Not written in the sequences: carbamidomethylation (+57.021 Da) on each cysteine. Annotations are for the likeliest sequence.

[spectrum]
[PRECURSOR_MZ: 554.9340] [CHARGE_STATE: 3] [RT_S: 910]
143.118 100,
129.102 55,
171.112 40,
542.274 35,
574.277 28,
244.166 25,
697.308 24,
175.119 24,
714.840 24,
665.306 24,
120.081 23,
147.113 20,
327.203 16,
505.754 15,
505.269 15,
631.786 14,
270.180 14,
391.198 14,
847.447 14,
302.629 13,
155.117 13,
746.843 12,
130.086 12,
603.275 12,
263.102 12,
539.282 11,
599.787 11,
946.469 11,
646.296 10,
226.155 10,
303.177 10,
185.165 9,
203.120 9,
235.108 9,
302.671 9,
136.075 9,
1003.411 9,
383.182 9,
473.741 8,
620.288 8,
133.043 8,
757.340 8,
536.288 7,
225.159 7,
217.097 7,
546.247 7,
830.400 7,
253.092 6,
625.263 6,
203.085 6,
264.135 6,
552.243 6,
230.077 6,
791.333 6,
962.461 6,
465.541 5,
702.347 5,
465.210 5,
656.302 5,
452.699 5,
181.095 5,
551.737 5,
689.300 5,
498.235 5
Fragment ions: [(129.102, "y1-H2O+"), (130.086, "y1-NH3+"), (143.118, "a2+"), (147.113, "y1+"), (171.112, "b2+"), (226.155, "y2-H2O+"), (244.166, "y2+"), (270.180, "b3+"), (327.203, "y3-CH4SO+"), (391.198, "y3+"), (465.210, "y12+++"), (465.541, "y12+++ iso1"), (498.235, "b5-H2O+"), (505.754, "y9++"), (539.282, "y5-CH4SO+"), (542.274, "y10-CH4SO++"), (574.277, "y10++"), (599.787, "y11-CH4SO++"), (603.275, "y5+"), (631.786, "y11++"), (665.306, "y12-CH4SO++"), (697.308, "y12++"), (714.840, "y13-CH4SO++"), (746.843, "y13++")]
Putative peptide: GLVMDHGGRHPDM[Oxidation]PK 0.99
PTMs: oxidation on M13
Molecular formula: C69H111N23O21S2
Calculated mass: 1661.7766 Da
Mass error: +2.1 ppm
Bonds covered: 9 of 14
Protein's organism: Echinococcus multilocularis
Observed mass: 1661.780 Da

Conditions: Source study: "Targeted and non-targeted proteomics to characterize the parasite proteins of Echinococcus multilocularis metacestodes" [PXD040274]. Biological source: Echinococcus multilocularis. Sample details: material: metacestode vesicle tissue; method: nanoLC C18, Q Exactive, data-dependent label-free. Enzyme: trypsin. Method used for fragmentation: HCD.